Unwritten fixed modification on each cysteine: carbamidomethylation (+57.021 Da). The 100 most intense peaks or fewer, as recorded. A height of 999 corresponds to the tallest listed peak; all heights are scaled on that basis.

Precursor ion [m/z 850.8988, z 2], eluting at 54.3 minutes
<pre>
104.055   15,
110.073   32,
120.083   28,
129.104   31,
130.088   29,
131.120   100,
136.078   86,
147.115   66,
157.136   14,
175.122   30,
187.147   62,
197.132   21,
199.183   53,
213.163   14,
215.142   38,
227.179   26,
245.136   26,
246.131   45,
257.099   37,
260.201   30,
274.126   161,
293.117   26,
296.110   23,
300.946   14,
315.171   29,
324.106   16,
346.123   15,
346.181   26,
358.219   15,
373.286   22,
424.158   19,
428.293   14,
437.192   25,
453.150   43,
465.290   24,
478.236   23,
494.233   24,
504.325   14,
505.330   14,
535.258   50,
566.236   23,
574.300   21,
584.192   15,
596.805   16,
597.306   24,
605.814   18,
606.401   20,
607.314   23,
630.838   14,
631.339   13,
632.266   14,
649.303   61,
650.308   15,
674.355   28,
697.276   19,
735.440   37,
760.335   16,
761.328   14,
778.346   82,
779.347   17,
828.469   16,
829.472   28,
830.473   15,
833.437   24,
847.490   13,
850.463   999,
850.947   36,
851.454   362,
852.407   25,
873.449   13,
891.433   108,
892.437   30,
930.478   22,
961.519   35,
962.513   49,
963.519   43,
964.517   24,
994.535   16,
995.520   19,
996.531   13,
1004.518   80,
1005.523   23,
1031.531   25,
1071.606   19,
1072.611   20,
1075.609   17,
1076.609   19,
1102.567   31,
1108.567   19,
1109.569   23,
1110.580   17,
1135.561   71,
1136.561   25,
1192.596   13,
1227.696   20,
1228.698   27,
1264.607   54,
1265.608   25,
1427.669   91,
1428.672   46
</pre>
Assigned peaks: [(104.055, "imm M"), (129.104, "y1-H2O"), (130.088, "y1-NH3"), (136.078, "imm Y"), (147.115, "y1"), (199.183, "internal LL-CO"), (227.179, "internal LL"), (245.136, "internal ML"), (246.131, "a2"), (274.126, "b2"), (293.117, "internal YE"), (296.110, "internal CY-CO"), (315.171, "y3"), (324.106, "internal CY"), (358.219, "internal MLL"), (424.158, "internal YEM"), (437.192, "b3"), (453.150, "internal CYE"), (478.236, "y4"), (535.258, "y5"), (566.236, "b4"), (584.192, "internal CYEM"), (649.303, "y6"), (650.308, "y6 M+1"), (697.276, "b5"), (760.335, "y7-H2O"), (761.328, "y7-NH3"), (778.346, "y7"), (779.347, "y7 M+1"), (891.433, "y8"), (892.437, "y8 M+1"), (1004.518, "y9"), (1005.523, "y9 M+1"), (1135.561, "y10"), (1136.561, "y10 M+1"), (1264.607, "y11"), (1265.608, "y11 M+1"), (1427.669, "y12"), (1428.672, "y12 M+1")]
Rank 1: LCYEMLLENGYN[Ammonia-loss]AK
Probability: 70%
Alternative assignments: none
Measured neutral mass: 1699.783 Da

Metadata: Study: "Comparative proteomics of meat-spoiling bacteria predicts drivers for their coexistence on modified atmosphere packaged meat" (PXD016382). The sample: material: bacterial cells; medium: meat simulation medium; time: exponential growth phase. The digestion used trypsin. Mass spectrometer: Q Exactive HF-X. Fragmentation method: HCD.